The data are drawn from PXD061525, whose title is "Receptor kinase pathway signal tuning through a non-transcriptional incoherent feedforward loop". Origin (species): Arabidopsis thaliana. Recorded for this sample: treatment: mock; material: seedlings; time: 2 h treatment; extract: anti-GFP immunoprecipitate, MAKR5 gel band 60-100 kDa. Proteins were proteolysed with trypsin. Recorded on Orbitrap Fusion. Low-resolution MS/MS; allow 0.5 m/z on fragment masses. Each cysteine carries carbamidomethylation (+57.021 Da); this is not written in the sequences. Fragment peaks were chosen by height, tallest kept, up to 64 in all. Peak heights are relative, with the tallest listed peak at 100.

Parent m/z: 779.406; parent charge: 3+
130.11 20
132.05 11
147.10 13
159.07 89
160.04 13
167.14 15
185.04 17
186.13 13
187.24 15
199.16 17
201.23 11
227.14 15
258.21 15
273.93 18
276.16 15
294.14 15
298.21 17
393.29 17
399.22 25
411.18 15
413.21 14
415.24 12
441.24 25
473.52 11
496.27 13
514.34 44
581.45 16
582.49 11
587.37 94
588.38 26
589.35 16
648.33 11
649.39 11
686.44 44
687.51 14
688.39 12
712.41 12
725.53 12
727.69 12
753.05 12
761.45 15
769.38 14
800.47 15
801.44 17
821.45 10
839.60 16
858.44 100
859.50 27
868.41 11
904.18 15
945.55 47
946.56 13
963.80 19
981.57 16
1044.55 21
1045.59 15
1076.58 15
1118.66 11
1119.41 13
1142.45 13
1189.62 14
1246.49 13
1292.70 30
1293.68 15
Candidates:
1. IPLSLGPTPSVDDWGDVPTLEK: 0.90
Modified residues: none
Chemical formula: C106H166N24O35
Monoisotopic mass: 2335.1947 Da
Matched intensity: 52%
Cleavages seen: 9 of 21
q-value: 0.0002
Measured neutral mass: 2335.196 Da
Peaks accounted for: y1-NH3 (130.11), y1 (147.10), immonium W (159.07), y2-H2O (258.21), y2 (276.16), b4-H2O (393.29), b4 (411.18), b6 (581.45), y5 (587.37), y5 isotope (588.38), y6 (686.44), b8-H2O (761.45), y7 (801.44), y8 (858.44), y8 isotope (859.50), b10-H2O (945.55), b10-H2O isotope (946.56), y18 2+ (963.80), y9 (1044.55), y9 isotope (1045.59), b13 (1292.70), b13 isotope (1293.68)